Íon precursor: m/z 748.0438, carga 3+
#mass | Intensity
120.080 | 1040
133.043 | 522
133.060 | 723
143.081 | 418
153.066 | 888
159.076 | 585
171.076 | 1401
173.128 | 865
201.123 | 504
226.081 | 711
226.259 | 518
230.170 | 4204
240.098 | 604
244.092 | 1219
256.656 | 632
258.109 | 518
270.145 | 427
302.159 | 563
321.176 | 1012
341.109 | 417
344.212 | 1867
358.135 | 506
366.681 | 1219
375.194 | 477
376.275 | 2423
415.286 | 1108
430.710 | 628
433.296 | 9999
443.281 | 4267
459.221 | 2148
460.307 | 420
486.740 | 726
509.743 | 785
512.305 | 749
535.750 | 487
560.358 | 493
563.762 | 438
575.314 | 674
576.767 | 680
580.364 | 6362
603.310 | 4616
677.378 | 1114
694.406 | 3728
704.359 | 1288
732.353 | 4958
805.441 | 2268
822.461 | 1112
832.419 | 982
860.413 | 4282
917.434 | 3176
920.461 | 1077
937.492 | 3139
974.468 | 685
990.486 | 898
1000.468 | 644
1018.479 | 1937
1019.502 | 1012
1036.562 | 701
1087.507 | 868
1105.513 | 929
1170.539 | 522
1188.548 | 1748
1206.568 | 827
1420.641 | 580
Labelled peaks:
immonium F	120.080
immonium C(cam)	133.043
int GT	159.076
int TV-CO	173.128
int TV	201.123
tag ion	230.170
int EQ-H2O	240.098
int DQ	244.092
int EQ	258.109
b1+	344.212
int DQN	358.135
y1+	376.275
a2+	415.286
y2+	433.296
b2+	443.281
a3+	575.314
y3+	580.364
b3+	603.310
y4-NH3+	677.378
y4+	694.406
a4+	704.359
b4+	732.353
y5-NH3+	805.441
y5+	822.461
a5+	832.419
b5+	860.413
b6+	917.434
y6-NH3+	920.461
y6+	937.492
a7+	990.486
b7-H2O+	1000.468
b7+	1018.479
y7+	1036.562
b8-H2O+	1087.507
b8+	1105.513
b9-H2O+	1188.548
b9+	1206.568
Peptide: [TMT6plex]-NVC[Carbamidomethyl]EQGTSTVDQNFGK[TMT6plex]
Confidence: 0.99
Chemical formula: C88[13C]8H154N24[15N]2O33S; Monoisotopic mass: 2241.1101 Da; Bonds covered: 15 of 15; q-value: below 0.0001; Protein: TP53-binding protein 1 (TP53BP1, Q12888)

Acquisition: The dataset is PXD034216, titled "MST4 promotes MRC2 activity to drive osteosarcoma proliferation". Taxonomy: Homo sapiens. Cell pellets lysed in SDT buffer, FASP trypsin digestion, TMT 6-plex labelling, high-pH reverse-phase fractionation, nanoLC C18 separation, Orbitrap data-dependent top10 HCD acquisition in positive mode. Cleaved with trypsin. Spectra from Orbitrap Fusion, fragmentation method HCD.